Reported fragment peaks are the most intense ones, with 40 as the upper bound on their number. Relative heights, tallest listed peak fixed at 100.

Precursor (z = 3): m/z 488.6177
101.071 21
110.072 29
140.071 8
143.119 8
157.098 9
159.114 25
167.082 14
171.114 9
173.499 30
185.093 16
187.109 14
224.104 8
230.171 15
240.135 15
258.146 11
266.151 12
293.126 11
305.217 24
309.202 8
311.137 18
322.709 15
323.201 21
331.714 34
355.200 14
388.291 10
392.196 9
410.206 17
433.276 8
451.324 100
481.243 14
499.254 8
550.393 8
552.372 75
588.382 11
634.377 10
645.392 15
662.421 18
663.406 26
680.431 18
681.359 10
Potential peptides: {"SGPSVAVSVQTK[TMTpro]": "highly likely"}
Chemical formula: C57[13C]7H111N15[15N]2O21; Error: -0.2 ppm; Bonds covered: 4 of 11; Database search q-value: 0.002; Taxon: Mus musculus; Precursor neutral mass: 1462.831 Da; Stretches of unproven order: S1-A6, V7-V9
Ion assignments:
y1: 451.324
y2: 552.372
y3-H2O++: 331.714
y3-NH3: 663.406
int. SV-CO: 159.114
tag ion: 305.217
imm(Q): 101.071
y3-H2O: 662.421
b4-H2O: 311.137
y3: 680.431
b5-H2O: 410.206
int. PS: 185.093
int. SVA-H2O: 240.135
int. PS-H2O: 167.082
int. SV: 187.109
int. PSVA: 355.200
b6-H2O: 481.243
int. SVA: 258.146
int. PS-CO: 157.098
int. VA: 171.114
b6: 499.254
int. VA-CO: 143.119
b3-H2O: 224.104

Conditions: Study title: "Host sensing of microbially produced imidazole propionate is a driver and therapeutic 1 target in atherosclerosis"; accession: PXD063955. Organism(s): Mus musculus. Protease: trypsin. Recorded with HCD fragmentation (instrument: Orbitrap Fusion).